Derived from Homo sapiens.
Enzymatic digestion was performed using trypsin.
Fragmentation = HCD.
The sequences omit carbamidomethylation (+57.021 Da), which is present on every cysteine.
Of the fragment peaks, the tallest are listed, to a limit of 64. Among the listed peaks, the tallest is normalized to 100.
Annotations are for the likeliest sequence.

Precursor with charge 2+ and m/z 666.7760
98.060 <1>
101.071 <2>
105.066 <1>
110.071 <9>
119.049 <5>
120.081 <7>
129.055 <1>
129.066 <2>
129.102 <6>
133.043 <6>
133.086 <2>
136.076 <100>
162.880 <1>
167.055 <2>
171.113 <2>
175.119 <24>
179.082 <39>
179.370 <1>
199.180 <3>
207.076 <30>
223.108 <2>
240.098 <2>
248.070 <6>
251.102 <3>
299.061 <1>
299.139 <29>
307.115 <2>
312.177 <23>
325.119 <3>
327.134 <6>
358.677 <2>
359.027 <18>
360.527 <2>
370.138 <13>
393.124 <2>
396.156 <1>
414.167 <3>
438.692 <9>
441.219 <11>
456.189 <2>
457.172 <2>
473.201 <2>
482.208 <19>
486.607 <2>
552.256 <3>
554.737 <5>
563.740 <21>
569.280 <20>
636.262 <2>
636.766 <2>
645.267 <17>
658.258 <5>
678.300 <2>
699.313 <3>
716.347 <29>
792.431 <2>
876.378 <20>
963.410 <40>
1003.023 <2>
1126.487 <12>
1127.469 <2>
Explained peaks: 175.119 y1, 312.177 y2, 441.219 y3, 569.280 y4, 716.347 y5, 358.677 y5(2+), 876.378 y6, 438.692 y6(2+), 963.410 y7, 482.208 y7(2+), 563.740 y8(2+), 207.076 b1, 370.138 b2, 457.172 b3, 552.256 y4-17, 473.201 y7-18(2+), 554.737 y8-18(2+), 179.082 a1, 658.258 p-17(2+), 223.108 int YS-28, 248.070 int SC, 251.102 int YS, 101.071 Q immonium, 110.071 H immonium, 120.081 F immonium, 133.043 C(cam) immonium, 136.076 Y immonium
Best candidate: (+43.01)-YYSCFQEHR
Confidence: 99%
Mods: carbamylation on the N-terminus
Precursor error: +1.6 ppm
Residues whose order the peaks leave open: none